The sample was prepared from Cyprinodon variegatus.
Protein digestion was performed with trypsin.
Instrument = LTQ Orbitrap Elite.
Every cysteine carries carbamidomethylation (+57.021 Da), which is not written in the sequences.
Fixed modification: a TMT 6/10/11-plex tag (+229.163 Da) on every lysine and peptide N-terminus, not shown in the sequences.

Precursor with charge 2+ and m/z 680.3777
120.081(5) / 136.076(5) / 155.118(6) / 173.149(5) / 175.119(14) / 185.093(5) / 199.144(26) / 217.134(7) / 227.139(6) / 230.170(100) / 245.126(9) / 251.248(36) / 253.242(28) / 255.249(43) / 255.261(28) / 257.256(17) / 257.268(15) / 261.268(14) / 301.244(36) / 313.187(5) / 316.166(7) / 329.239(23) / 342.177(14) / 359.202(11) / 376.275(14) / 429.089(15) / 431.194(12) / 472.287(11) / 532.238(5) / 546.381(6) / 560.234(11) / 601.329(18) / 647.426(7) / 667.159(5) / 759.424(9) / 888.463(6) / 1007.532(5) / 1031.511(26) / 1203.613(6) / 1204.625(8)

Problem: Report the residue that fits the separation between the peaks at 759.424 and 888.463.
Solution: The two peaks differ by 129.039; this matches glutamate (E), residue mass 129.043.

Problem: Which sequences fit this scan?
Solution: VPFADELPSR, probability 99%

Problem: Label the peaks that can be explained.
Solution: 230.17 tag ion | 301.24 a1 | 1031.51 y9 | 329.24 b1 | 601.33 y5 | 175.12 y1 | 342.18 y3-NH3 | 431.19 internal PFAD | 359.20 y3 | 560.23 internal PFADE | 472.29 y4 | 759.42 b5 | 245.13 y2-NH3 | 316.17 internal PFA | 888.46 b6 | 120.08 imm F

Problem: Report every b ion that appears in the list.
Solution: b1, b5 and b6.